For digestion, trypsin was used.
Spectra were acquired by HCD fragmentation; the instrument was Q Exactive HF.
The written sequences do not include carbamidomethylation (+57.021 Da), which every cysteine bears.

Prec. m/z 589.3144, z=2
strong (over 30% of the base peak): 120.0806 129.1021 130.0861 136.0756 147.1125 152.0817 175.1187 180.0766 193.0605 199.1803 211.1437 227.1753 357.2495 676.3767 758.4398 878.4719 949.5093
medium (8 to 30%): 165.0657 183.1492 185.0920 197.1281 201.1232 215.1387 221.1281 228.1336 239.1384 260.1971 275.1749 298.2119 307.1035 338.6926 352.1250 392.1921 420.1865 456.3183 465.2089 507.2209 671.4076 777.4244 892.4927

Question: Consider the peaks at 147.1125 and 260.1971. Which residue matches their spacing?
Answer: A residue mass of 113.0841, that of leucine or isoleucine (L/I), matches the observed gap of 113.0846.

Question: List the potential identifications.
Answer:
  (ac)-HGDLPDIQIK (good)

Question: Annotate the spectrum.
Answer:
129.1021	y1-H2O
130.0861	y1-NH3
147.1125	y1
152.0817	a1
180.0766	b1
260.1971	y2
352.1250	b3
465.2089	b4

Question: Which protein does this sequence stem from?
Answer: DNA-dependent protein kinase catalytic subunit (PRKDC, P78527), residues 2777 to 2786.

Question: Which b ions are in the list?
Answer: b1, b3 and b4.

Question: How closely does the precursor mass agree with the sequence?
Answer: Theoretical m/z = 589.3142, thus error = +0.3 ppm.

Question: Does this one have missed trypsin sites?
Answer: No missed cleavages.